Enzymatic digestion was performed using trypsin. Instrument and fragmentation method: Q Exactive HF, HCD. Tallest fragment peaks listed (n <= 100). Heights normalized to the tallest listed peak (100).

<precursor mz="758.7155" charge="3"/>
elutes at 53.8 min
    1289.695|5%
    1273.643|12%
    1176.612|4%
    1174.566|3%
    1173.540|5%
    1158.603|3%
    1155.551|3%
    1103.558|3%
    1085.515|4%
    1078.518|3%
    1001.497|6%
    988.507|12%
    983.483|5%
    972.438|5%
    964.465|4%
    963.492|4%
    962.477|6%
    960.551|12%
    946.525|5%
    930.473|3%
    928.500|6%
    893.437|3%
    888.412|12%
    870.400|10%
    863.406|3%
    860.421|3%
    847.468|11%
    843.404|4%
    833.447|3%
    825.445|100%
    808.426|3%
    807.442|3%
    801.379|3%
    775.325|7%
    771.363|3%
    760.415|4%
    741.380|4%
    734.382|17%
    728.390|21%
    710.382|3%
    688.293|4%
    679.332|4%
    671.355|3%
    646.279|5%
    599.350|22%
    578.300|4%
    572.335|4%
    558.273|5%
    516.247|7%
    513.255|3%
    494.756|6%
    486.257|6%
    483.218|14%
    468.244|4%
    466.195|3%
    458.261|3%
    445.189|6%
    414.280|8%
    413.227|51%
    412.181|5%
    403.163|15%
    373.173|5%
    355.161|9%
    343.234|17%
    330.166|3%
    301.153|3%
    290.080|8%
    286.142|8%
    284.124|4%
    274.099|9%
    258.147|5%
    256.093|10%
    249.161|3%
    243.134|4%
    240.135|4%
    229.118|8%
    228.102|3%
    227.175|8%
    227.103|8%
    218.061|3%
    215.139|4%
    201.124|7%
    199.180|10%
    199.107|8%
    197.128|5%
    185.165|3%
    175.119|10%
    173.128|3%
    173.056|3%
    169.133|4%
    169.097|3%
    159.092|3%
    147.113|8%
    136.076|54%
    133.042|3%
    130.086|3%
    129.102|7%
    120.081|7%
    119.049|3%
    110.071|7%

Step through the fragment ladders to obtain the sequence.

The neutral mass of the precursor (m/z 758.7155, 3+) is 2273.125 Da.

y-ion ladder, read starting at the C-terminus, from H2O plus a proton (19.018):
y1 147.113: +128.095 = K
y3 343.234: +196.121 = a mass that would fit P + V
y 599.350: +256.116 = maybe Q + Q
y 728.390: +129.040 = E
y 825.445: +97.055 = P
y 988.507: +163.062 = Y
y 1158.603: +170.096 = a mass that would fit A + V, or G + L/I
y 1273.643: +115.040 = maybe D
Difference between MH+ and the last y ion: 1000.49 = a gap of unknown composition

The b series is read from the N-terminus and starts from a proton (1.007):
b2 173.056: +172.049 = a mass that would fit D + G
b3 274.099: +101.043 = T
b4 373.173: +99.074 = V
b5 486.257: +113.084 = L/I
b6 646.279: +160.022 = C(+57.02)
b7 775.325: +129.046 = E
b8 888.412: +113.087 = L/I
b9 1001.497: +113.085 = L/I
b11 1173.540: +172.043 = a mass that would fit D + G

b 1173.540 plus y 1158.603 differs from the neutral mass plus two protons by 57.00 = G
b 1173.540 plus y 988.507 differs from the neutral mass plus two protons by 113.09 = L/I

That gives (172.049 Da)TVLC(+57.02)ELL(115.040 Da)GLYPE(256.116 Da)(196.121 Da)K; these steps do not settle the rest. Any L could be I.

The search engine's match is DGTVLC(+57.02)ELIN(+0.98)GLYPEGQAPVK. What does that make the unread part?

The gap of 172.049 is DG, calculated 172.048.
The gap of 115.040 is N(+0.98), calculated 115.027.
The gap of 256.116 is GQA, calculated 256.117.
The gap of 196.121 is PV, calculated 196.121.
Peptide mass: 2273.125 Da (calculated).

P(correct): 0.95
Identified fragments: 825.45: y8, 136.08: Y immonium, 413.23: y8^2+, 599.35: y6, 728.39: y7, 343.23: y3, 403.16: int. LC(+57.02)E, 483.22: int. PEGQA, 988.51: y9, 888.41: b8, 1273.64: y12, 256.09: b3-H2O, 870.40: b8-H2O, 199.18: int. LI-CO, 355.16: b4-H2O, 274.10: b3, 227.18: int. LI, 147.11: y1, 227.10: int. PE, 290.08: int. C(+57.02)E, 229.12: int. IN(+0.98), 199.11: int. PE-CO, 516.25: int. LC(+57.02)EL, 775.33: b7, 129.10: y1-H2O, 201.12: int. TV, 486.26: b5, 1001.50: b9, 494.76: y9^2+, 412.18: int. PEGQ, 1173.54: b11, 258.15: int. GTV, 646.28: b6, 373.17: b4, 983.48: b9-H2O, 197.13: int. PV, 284.12: int. PEG, 468.24: b5-H2O, 215.14: int. EL-CO, 169.13: int. PV-CO, 243.13: int. EL, 240.14: int. GTV-H2O, 1158.60: y11, 169.10: int. AP, 133.04: C(cam) immonium, 173.13: int. TV-CO, 173.06: b2, 807.44: y8-H2O, 130.09: y1-NH3, 808.43: y8-NH3, 710.38: y7-H2O, 458.26: a5, 860.42: a8, 1155.55: b11-H2O